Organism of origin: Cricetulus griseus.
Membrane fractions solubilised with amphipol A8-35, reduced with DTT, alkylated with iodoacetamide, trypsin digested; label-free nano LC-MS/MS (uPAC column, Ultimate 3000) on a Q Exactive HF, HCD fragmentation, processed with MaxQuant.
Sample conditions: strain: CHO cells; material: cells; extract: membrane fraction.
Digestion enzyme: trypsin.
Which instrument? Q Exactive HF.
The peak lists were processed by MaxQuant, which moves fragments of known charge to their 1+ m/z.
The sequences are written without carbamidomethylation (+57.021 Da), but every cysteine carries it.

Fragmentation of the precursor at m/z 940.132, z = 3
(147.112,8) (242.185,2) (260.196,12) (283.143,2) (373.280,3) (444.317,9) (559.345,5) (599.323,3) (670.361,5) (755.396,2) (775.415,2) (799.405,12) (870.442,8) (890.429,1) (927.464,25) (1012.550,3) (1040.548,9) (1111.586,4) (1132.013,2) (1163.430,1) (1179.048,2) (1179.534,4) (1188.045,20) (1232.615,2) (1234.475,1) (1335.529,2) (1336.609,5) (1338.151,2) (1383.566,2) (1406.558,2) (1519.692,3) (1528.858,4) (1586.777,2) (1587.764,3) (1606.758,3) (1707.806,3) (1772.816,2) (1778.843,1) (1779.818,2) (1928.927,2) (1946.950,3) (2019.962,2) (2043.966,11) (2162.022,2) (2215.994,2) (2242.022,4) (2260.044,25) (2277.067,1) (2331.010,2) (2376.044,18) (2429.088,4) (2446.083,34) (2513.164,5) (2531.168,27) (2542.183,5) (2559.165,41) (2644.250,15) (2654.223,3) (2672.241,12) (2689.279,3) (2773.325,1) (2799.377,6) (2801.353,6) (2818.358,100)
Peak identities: 147.112 y1, 260.196 y2, 373.280 y3, 444.317 y4, 559.345 y5, 775.415 y7, 1232.615 y11, 1606.758 y15, 1707.806 y16, 1778.843 y17, 2019.962 y20, 599.323 b7, 670.361 b8, 799.405 b9, 870.442 b10, 927.464 b11, 1040.548 b12, 1111.586 b13, 1586.777 b18, 1772.816 b20, 1928.927 b21, 2043.966 b22, 2260.044 b24, 1188.045 b25++, 2446.083 b26, 2559.165 b27, 2672.241 b28, 242.185 y2-H2O, 2644.250 y28-H2O, 2242.022 b24-H2O, 1179.048 b25-H2O++, 1179.534 b25-NH3++, 2429.088 b26-NH3, 2542.183 b27-NH3, 2654.223 b28-H2O, 1012.550 a12
Top candidate: RAAAASAAEAGIATSGTEGERDTDDALLK - secure, 99%
Modified residues: none
Molecular formula: C114H192N36O47
Calculated monoisotopic mass: 2817.3741 Da
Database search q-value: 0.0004
Neutral mass: 2817.374 Da
Stretches of unproven order: R1-A7, S15-E18, G19-E20, T23-D24